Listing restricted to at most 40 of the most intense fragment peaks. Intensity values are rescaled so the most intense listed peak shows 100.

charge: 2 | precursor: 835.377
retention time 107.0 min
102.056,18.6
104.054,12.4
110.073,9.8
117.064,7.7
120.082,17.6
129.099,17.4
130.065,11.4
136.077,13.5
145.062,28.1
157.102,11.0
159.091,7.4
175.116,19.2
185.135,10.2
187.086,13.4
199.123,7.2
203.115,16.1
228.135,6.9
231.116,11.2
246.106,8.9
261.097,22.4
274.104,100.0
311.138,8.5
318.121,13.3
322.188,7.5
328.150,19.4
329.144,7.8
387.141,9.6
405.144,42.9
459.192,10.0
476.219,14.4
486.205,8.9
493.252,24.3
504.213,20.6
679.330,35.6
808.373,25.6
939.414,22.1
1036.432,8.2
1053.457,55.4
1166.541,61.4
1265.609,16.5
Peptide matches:
- SGEMVINMEWGNFR (confidence 99%)
Modified residues: none
Share of listed intensity explained: 72%
Backbone bonds with an ion: 10 of 13
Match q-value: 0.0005
Order not shown by the fragments: S1-G2, G11-N12, F13-R14
Identified fragments: {"imm. E": 102.056, "imm. M": 104.054, "a2": 117.064, "imm. F": 120.082, "b2": 145.062, "imm. W": 159.091, "int IN": 228.135, "int MV": 231.116, "a3": 246.106, "b3": 274.104, "y2": 322.188, "b4": 405.144, "a5": 476.219, "b5-H2O": 486.205, "y4": 493.252, "b5": 504.213, "y5": 679.330, "y6": 808.373, "y7": 939.414, "y8-NH3": 1036.432, "y8": 1053.457, "y9": 1166.541, "y10": 1265.609}

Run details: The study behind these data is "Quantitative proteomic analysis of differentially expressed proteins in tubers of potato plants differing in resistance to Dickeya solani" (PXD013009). The analysed material came from Solanum tuberosum. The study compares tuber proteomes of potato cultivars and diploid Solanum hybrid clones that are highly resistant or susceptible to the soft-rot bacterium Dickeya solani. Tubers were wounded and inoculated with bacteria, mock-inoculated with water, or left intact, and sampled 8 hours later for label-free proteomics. Conditions of this sample: material: tuber tissue. Protease for the digest: trypsin. The instrument in this experiment was Q Exactive.